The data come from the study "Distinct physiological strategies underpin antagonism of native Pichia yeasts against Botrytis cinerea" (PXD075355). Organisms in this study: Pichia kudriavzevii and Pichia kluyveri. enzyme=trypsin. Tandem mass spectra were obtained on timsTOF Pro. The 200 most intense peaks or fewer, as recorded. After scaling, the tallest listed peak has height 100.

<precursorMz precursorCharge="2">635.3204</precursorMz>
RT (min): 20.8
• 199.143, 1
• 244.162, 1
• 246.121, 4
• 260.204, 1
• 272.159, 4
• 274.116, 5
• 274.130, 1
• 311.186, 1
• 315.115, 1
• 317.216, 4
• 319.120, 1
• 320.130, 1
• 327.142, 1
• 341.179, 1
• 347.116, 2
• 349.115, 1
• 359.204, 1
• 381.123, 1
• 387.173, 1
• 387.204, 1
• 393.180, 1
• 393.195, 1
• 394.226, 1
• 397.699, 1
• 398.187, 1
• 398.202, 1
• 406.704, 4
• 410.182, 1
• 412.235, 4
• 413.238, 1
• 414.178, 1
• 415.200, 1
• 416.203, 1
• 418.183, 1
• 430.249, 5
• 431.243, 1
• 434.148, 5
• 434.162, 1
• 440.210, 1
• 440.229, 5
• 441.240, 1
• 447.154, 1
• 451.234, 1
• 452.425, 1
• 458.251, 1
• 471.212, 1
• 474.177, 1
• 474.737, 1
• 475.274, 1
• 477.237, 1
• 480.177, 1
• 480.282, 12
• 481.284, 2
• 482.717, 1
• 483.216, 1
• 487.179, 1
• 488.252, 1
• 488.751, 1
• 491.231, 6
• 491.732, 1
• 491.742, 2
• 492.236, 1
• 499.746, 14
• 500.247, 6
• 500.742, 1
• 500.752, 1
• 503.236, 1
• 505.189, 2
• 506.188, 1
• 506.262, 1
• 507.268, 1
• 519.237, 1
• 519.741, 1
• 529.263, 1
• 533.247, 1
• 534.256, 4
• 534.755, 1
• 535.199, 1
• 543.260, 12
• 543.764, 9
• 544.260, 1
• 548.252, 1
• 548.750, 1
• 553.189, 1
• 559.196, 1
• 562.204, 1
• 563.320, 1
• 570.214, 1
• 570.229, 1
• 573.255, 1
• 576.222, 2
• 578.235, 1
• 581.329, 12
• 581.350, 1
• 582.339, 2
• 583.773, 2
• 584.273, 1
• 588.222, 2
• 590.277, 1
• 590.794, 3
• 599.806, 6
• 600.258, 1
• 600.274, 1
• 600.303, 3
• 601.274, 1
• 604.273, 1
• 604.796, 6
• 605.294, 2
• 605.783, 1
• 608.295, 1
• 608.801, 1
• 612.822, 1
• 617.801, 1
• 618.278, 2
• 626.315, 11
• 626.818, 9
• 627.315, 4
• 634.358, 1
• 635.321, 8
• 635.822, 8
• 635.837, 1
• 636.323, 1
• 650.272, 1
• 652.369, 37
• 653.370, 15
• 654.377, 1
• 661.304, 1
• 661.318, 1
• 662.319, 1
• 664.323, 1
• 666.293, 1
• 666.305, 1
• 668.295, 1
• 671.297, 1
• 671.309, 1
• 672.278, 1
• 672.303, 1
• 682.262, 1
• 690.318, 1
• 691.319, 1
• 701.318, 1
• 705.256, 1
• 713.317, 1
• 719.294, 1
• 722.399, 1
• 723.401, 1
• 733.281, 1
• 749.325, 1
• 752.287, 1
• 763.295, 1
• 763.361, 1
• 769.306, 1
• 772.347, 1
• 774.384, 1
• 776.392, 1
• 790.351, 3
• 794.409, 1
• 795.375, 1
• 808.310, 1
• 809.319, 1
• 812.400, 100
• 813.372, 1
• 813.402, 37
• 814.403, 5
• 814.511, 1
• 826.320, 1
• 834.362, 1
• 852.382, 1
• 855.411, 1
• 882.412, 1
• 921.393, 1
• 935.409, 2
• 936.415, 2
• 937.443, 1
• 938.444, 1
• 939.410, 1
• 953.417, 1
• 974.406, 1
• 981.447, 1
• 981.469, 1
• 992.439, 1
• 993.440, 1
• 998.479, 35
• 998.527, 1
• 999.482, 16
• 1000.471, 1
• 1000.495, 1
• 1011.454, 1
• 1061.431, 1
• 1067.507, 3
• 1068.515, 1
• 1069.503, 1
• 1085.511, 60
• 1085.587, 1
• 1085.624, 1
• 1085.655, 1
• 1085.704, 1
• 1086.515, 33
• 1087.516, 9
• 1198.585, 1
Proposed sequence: ALSWC(cam)ATYGLK
How sure: almost certain, 99%
Runners-up: nothing close
Modifications: carbamidomethylation on C5; Elemental formula: C58H88N14O16S; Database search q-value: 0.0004; Observed mass: 1268.626 Da
Interpreted peaks: 317.216 = y3; 480.282 = y4; 581.329 = y5; 652.369 = y6; 812.400 = y7; 406.704 = y7++; 998.479 = y8; 499.746 = y8++; 1085.511 = y9; 543.260 = y9++; 1198.585 = y10; 599.806 = y10++; 272.159 = b3; 618.278 = b5; 790.351 = b7; 953.417 = b8; 563.320 = y5-H2O; 795.375 = y7-NH3; 397.699 = y7-H2O++; 398.187 = y7-NH3++; 981.447 = y8-NH3; 491.231 = y8-NH3++; 1067.507 = y9-H2O; 534.256 = y9-H2O++; 590.794 = y10-H2O++; 440.229 = b4-H2O; 600.258 = b5-H2O; 671.297 = b6-H2O; 772.347 = b7-H2O; 935.409 = b8-H2O; 992.439 = b9-H2O; 244.162 = a3; 590.277 = a5; 626.315 = precursor-H2O++; 635.321 = precursor++; 347.116 = int WC(cam); 387.204 = int LSW; 393.180 = int ATYG; 434.148 = int SWC(cam); 505.189 = int SWC(cam)A; 398.202 = y7-H2O++ M+1; 481.284 = y4 M+1; 491.732 = y8-NH3++ M+1; 492.236 = y8-NH3++ M+2; 500.247 = y8++ M+1; 500.752 = y8++ M+2; 534.755 = y9-H2O++ M+1; 543.764 = y9++ M+1; 600.303 = y10++ M+1; 626.818 = precursor-H2O++ M+1; 627.315 = precursor-H2O++ M+2; 635.822 = precursor++ M+1; 636.323 = precursor++ M+2; 653.370 = y6 M+1; 654.377 = y6 M+2; 672.303 = b6-H2O M+1; 813.402 = y7 M+1; 814.403 = y7 M+2; 936.415 = b8-H2O M+1; 993.440 = b9-H2O M+1; 999.482 = y8 M+1; 1068.515 = y9-H2O M+1